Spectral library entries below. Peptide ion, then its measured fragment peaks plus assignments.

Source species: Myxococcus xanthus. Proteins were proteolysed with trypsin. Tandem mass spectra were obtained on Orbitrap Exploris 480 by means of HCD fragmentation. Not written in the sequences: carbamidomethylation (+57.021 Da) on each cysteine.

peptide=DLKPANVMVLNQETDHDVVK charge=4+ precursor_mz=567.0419
(258.11; 31)
(273.13; 8)
(283.14; 12) PAN internal
(301.13; 11)
(320.18; 13) b6^2
(329.18; 12)
(347.20; 10)
(357.18; 9)
(369.71; 10) b7^2
(382.21; 11) PANV internal
(411.23; 11) KPAN internal
(457.75; 14)
(493.74; 10)
(510.31; 18)
(515.33; 14)
(525.31; 14) b5
(527.24; 16) y9-NH3^2
(535.76; 12) y9^2
(572.26; 13)
(575.26; 12)
(579.77; 31)
(584.27; 16) y10-NH3^2
(592.78; 53) y10^2
(594.31; 8)
(597.34; 12)
(622.32; 31) b6-NH3
(623.32; 9)
(636.31; 30)
(639.34; 80) b6
(640.81; 10) y11-NH3^2
(641.34; 18)
(649.32; 82) y11^2
(654.33; 9)
(654.81; 10)
(671.82; 36)
(681.01; 10)
(698.86; 80) y12^2
(701.30; 19)
(707.37; 10)
(712.36; 10) y6
(721.39; 15) b7-NH3
(738.41; 72) b7
(749.87; 20)
(764.40; 47)
(764.89; 35)
(765.38; 13)
(813.41; 27) y7
(822.40; 37)
(833.47; 13)
(869.45; 20) b8
(915.43; 12)
(921.47; 100)
(942.45; 25) y8
(986.47; 9)
(996.52; 14)
(1034.56; 13)
(1035.54; 9)
(1052.47; 10)
(1053.48; 13) y9-NH3
(1070.51; 12) y9
(1151.53; 10)
(1158.53; 22)
(1184.55; 26) y10
(1297.64; 9) y11
Probability: 99%

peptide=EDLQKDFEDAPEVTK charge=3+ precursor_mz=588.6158
(286.14; 7)
(287.17; 47) y5^2
(312.16; 8)
(326.17; 22) PEV internal
(340.15; 15) b3-H2O
(344.18; 4)
(347.23; 17) y3
(353.22; 5)
(356.21; 7)
(357.18; 7) DLQ internal
(427.22; 8) PEVT internal
(439.26; 9)
(457.27; 9)
(458.26; 5) y4-H2O
(468.21; 9) b4-H2O
(476.27; 11) y4
(477.22; 13)
(515.30; 4)
(520.24; 7) KDFE internal
(548.26; 10)
(573.32; 100) y5
(578.78; 12)
(579.29; 29)
(605.28; 63)
(625.80; 4)
(628.38; 5)
(631.28; 5)
(635.27; 15)
(639.81; 18) y11^2
(644.36; 33) y6
(648.29; 4)
(686.33; 6)
(693.31; 5)
(694.30; 7)
(694.84; 11) y12-H2O^2
(695.33; 18) y12-NH3^2
(711.33; 41) b6-H2O
(718.37; 20)
(729.34; 5) b6
(746.30; 5)
(756.44; 5)
(757.43; 5)
(759.39; 62) y7
(763.33; 7)
(817.91; 7) y14^2
(819.41; 27)
(830.39; 5)
(841.37; 7)
(858.40; 23) b7-H2O
(870.42; 8) y8-H2O
(876.42; 7) b7
(888.43; 17) y8
(889.47; 9)
(931.44; 5)
(948.46; 31)
(949.46; 35)
(960.52; 10)
(987.43; 5) b8-H2O
(1035.50; 5) y9
(1061.52; 5)
(1062.55; 8)
(1102.47; 19) b9-H2O
(1150.53; 11) y10
(1151.51; 5)
Probability: 99%